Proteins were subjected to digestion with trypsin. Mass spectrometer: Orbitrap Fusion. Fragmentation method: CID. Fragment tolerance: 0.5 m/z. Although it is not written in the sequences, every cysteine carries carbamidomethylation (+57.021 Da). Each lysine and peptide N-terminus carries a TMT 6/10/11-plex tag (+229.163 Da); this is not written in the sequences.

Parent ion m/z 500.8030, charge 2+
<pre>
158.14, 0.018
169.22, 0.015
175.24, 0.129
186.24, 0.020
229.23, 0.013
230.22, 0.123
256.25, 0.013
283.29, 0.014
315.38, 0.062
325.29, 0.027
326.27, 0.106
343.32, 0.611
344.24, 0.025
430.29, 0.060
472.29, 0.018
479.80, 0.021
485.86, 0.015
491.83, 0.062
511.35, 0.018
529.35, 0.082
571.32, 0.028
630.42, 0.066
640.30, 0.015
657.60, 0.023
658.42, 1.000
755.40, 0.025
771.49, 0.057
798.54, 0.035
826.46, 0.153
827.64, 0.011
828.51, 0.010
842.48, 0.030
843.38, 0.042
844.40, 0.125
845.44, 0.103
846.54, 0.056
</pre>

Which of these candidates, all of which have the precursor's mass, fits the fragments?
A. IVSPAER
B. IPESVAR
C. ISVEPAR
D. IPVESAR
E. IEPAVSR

The peptide is ISVEPAR (C).

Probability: 0.99
Ions assigned: 175.24 -> y1, 571.32 -> y5, 430.29 -> b2, 529.35 -> b3, 755.40 -> b5, 826.46 -> b6, 325.29 -> y3-18, 326.27 -> y3-17, 511.35 -> b3-18, 315.38 -> a1, 630.42 -> a4, 798.54 -> a6, 343.32 -> b1 or y3, 658.42 -> y6 or b4, 491.83 -> p-18(2+), 827.64 -> b6 iso1